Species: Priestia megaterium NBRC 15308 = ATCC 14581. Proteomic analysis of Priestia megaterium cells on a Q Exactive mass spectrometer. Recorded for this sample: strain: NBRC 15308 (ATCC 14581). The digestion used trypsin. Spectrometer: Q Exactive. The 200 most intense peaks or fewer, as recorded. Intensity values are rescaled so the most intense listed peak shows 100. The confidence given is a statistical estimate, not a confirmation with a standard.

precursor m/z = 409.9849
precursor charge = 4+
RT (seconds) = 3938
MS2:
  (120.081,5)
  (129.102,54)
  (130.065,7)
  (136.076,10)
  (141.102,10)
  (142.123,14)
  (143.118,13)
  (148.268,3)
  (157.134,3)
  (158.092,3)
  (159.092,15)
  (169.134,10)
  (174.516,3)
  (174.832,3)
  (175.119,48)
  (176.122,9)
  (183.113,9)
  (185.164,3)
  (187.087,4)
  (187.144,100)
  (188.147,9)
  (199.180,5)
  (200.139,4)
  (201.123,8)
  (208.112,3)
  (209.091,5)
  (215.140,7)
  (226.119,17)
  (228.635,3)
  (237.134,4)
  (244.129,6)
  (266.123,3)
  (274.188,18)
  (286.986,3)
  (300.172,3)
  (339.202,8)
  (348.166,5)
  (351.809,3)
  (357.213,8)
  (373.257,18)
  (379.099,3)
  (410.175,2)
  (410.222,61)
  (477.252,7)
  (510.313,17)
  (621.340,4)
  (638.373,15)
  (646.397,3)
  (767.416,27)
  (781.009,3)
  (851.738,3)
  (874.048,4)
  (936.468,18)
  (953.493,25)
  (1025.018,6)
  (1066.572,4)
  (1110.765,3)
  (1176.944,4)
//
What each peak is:
175.119,y1
274.188,y2
373.257,y3
510.313,y4
638.373,y5
767.416,y6
953.493,y7
477.252,y7^2+
1066.572,y8
215.140,b2
158.092,y1-17
621.340,y5-17
936.468,y7-17
187.144,a2
237.134,internal-HV
244.129,internal-DK
266.123,internal-QH
300.172,internal-LW
357.213,internal-IDK
159.092,W immonium
176.122,y1 isotope
188.147,a2 isotope
Sequence: TIIDKLWEQHVVR
Estimated confidence: 0.99
Elemental formula: C75H121N21O20
Calculated monoisotopic mass: 1635.9097 Da
Error: +0.5 ppm
Intensity explained: 55%
Bonds covered: 9 of 12
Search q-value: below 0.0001
Protein: 3-isopropylmalate dehydratase large subunit (leuC, A0A0B6AVJ1)
Location: 5-17
Species: Priestia megaterium